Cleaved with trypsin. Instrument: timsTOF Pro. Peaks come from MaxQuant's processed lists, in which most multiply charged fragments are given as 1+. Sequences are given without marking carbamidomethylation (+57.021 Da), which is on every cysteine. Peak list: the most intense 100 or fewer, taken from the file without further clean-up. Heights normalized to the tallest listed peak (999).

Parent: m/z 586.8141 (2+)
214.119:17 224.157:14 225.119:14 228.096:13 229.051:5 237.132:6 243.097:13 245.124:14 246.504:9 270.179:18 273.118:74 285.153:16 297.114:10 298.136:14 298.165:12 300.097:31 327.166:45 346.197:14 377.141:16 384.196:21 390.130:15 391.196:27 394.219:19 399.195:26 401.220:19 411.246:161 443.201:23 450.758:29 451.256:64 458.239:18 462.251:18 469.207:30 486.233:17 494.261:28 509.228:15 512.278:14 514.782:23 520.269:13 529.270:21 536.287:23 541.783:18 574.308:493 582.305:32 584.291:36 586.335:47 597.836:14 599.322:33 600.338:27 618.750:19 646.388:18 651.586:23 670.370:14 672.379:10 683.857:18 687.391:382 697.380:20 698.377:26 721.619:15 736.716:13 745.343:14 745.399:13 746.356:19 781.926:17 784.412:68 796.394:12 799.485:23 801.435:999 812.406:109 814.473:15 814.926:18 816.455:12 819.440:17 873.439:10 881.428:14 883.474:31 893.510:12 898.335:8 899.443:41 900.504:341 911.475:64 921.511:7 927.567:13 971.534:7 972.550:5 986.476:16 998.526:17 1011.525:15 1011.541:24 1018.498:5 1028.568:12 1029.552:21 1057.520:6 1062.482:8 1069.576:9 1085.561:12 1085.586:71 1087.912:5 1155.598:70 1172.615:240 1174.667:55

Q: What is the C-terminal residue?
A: Arginine, symbol R.

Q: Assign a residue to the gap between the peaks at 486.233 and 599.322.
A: The gap is 113.089, which matches leucine or isoleucine (L/I), residue mass 113.084.

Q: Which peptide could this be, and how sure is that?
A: SGGAVNLYHVR - confident, 99%

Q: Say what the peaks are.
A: 411.246 (y3); 574.308 (y4); 687.391 (y5); 801.435 (y6); 401.220 (y6^2); 900.504 (y7); 450.758 (y7^2); 971.534 (y8); 1028.568 (y9); 514.782 (y9^2); 1085.586 (y10); 273.118 (b4); 486.233 (b6); 599.322 (b7); 899.443 (b9); 394.219 (y3-NH3); 670.370 (y5-NH3); 784.412 (y6-NH3); 883.474 (y7-NH3); 1011.541 (y9-NH3); 469.207 (b6-NH3); 745.343 (b8-NH3); 881.428 (b9-H2O); 245.124 (a4); 458.239 (a6); 1172.615 (prec); 214.119 (int VN); 285.153 (int AVN); 391.196 (int NLY)

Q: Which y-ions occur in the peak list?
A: y3, y4, y5, y6, y7, y8, y9 and y10.

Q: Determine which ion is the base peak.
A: The ion at m/z 801.435 is y6, corresponding to the last 6 residues (NLYHVR), charge 1+.